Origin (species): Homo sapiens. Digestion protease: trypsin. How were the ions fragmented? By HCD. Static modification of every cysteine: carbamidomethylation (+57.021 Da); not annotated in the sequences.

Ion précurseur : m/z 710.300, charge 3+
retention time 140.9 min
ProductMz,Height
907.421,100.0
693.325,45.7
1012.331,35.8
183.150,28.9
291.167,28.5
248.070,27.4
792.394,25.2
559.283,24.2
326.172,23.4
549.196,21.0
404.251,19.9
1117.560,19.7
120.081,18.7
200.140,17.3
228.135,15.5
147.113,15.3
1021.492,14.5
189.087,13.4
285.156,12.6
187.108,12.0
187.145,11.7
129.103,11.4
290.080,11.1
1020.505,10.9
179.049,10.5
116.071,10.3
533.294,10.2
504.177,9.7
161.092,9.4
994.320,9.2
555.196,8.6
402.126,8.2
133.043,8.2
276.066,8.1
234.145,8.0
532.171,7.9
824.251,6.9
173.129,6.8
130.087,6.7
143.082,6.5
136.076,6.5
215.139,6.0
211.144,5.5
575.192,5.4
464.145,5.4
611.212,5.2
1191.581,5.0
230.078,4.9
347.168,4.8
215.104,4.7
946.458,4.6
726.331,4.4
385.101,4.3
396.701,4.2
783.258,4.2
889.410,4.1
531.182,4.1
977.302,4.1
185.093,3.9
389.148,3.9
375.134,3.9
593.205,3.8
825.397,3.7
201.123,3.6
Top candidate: STN[Deamidated]CFGDNDPIDVCEIGSK
Match confidence: near certain, 99%
Theoretical neutral mass: 2127.8725 Da
Backbone bonds with an ion: 14 of 18
Source protein: Inorganic pyrophosphatase 2, mitochondrial (PPA2, Q9H2U2)
Observed mass: 2127.878 Da
Marked peaks:
mz,ion
907.421,y8
693.325,y6
1012.331,b9
183.150,PI-28 internal
291.167,y3
248.070,N[Deamidated]C-28 internal
792.394,y7
559.283,y10(2+)
326.172,DPI internal
404.251,y4
1117.560,y10
120.081,F immonium
147.113,y1
189.087,b2
187.108,DV-28 internal
129.103,y1-18
290.080,CE internal
1020.505,y9
533.294,y5
504.177,DVCE internal
161.092,a2
994.320,b9-18
402.126,GDND internal
133.043,C(cam) immonium
276.066,N[Deamidated]C internal
234.145,y2
130.087,y1-17
211.144,PI internal
464.145,b4
611.212,b5
230.078,DN internal
347.168,y6(2+)
215.104,DV internal
396.701,y7(2+)
783.258,b7
889.410,y8-18
389.148,VCE internal
375.134,DVC internal
593.205,b5-18